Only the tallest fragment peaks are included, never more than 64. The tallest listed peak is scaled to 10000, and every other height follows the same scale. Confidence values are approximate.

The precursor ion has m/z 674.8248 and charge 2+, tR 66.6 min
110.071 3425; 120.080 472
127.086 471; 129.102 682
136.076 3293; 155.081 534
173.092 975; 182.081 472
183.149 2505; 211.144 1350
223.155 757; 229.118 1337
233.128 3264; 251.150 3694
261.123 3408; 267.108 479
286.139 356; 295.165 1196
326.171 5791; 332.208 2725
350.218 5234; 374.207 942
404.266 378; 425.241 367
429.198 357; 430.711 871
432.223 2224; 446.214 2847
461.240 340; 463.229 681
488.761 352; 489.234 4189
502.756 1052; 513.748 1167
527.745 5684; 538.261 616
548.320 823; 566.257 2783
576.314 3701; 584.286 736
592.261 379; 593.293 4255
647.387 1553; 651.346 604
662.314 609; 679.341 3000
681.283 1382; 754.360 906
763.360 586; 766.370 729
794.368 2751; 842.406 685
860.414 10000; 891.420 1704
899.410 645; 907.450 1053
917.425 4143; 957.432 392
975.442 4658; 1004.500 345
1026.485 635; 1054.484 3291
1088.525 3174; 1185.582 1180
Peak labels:
ion	m/z
y1	182.081
y2	295.165
y3	432.223
y5	662.314
y6	763.360
y7	860.414
y7²⁺	430.711
y8	975.442
y9	1088.525
y10	1185.582
y10²⁺	593.293
b2	261.123
b3	374.207
b4	489.234
b8	917.425
b9	1054.484
b9²⁺	527.745
b10²⁺	584.286
y7-H2O	842.406
y8-H2O	957.432
b8-H2O	899.410
a2	233.128
a4	461.240
a9	1026.485
internal PL-CO	183.149
internal PL	211.144
internal HI-CO	223.155
internal LD	229.118
internal HI	251.150
internal EH	267.108
internal PLD	326.171
internal PTTE	429.198
internal PTTEH	566.257
internal PTTEHI	679.341
imm. H	110.071
imm. Y	136.076
Suggested sequence: YPLDPTTEHIY
Match confidence: 0.99
Competing matches: nothing close
Mods: none; Formula: C63H89N13O20; Monoisotopic mass: 1347.6347 Da; Precursor error: +0.3 ppm; Share of listed intensity explained: 71%; Bonds covered: 9 of 10; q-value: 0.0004; Protein: Ubiquitin-like modifier-activating enzyme 7 (UBA7, P41226); Protein's organism: Homo sapiens

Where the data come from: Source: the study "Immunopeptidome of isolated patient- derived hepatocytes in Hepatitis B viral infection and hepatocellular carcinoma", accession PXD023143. The sample was obtained from Homo sapiens. The sample: extract: HLA-I bound peptides (immunoprecipitation). Was there a digestion step? No, the peptides were measured without protease treatment. For these measurements the instrument was Orbitrap Fusion Lumos and fragmentation was done by HCD.